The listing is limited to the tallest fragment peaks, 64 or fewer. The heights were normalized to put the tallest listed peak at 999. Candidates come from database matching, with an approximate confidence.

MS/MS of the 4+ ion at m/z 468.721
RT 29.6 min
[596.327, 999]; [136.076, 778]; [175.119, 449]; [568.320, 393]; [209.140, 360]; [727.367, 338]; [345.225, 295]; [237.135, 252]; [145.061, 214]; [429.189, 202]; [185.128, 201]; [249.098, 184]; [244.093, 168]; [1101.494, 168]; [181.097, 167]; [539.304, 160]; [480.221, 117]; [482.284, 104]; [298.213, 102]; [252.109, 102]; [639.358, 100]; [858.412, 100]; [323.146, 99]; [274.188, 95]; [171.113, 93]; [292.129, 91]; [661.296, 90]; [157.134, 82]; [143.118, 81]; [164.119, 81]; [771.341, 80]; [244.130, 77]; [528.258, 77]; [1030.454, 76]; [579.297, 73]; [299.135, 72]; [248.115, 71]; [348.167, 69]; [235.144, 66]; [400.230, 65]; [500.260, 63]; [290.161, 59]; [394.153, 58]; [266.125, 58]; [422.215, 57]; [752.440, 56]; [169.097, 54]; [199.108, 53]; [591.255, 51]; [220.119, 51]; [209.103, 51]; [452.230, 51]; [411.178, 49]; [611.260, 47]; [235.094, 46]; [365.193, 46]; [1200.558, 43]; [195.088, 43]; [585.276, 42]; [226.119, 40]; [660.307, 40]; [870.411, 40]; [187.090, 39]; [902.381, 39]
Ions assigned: 136.076 -> immonium Y, 143.118 -> internal VA-CO, 145.061 -> b2, 171.113 -> internal VA, 175.119 -> y1, 195.088 -> internal GH, 209.103 -> internal HA, 209.140 -> internal HV-CO, 226.119 -> b3-H2O, 237.135 -> internal HV, 244.093 -> internal AGD, 244.130 -> b3, 252.109 -> internal GGH, 266.125 -> internal QH, 274.188 -> y2, 292.129 -> internal YQ, 323.146 -> internal GGHA, 345.225 -> y3, 365.193 -> internal QHV, 429.189 -> internal YQH, 482.284 -> y4, 528.258 -> internal VYQH, 539.304 -> y5, 579.297 -> y6-NH3, 596.327 -> y6, 660.307 -> y13-H2O++, 727.367 -> y7, 858.412 -> y8, 1030.454 -> y10, 1101.494 -> y11, 1200.558 -> y12
Likeliest peptide: SGVYQHVAGDMMGGHAVR [confident]
Formula: C78H122N26O24S2 | Monoisotopic mass: 1870.8567 Da | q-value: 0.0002 | Neutral mass: 1870.855 Da | Order not shown by the fragments: S1-G2, Y4-H6, G9-D10

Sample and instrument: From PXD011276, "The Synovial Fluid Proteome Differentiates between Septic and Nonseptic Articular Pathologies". Species sampled: Equus caballus. Protease for the digest: trypsin. The data come from Q Exactive.